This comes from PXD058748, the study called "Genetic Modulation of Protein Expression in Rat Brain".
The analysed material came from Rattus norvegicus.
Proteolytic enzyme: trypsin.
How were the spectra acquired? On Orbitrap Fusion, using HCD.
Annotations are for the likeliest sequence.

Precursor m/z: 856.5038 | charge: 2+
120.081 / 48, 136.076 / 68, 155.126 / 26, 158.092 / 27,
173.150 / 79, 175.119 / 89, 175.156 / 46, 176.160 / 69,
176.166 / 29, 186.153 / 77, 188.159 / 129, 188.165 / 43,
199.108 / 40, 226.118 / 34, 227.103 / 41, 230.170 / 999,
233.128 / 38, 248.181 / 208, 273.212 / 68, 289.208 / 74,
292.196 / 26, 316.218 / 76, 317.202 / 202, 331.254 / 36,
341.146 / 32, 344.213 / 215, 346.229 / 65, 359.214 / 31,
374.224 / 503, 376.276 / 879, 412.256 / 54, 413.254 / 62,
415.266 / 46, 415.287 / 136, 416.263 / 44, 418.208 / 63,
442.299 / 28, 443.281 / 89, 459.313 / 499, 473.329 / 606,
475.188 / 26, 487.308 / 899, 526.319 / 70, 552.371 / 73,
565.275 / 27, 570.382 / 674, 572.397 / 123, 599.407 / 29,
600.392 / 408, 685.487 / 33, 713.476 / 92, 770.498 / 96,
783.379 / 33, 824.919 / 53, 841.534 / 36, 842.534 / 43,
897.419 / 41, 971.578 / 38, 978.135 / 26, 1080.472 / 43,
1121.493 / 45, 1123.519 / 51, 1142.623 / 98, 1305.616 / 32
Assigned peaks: 230.17 cleaved tag; 289.21 a1; 317.20 b1; 346.23 a2; 374.22 b2; 376.28 y1; 459.31 a3; 473.33 y2; 487.31 b3; 552.37 y3-H2O; 570.38 y3; 572.40 a4; 600.39 b4; 713.48 b5; 770.50 b6; 841.53 b7; 1142.62 b10
Best hit: [+229.1629]-SGIIIGAEGDPPK[+229.1629], 0.99
Calculated mass: 1710.9922 Da | Mass error: +0.5 ppm | Protein: Sodium/calcium exchanger 2 (Slc8a2, P48768) | Residues: 266-278 | Measured neutral mass: 1710.993 Da | Residues whose order the peaks leave open: E8-D10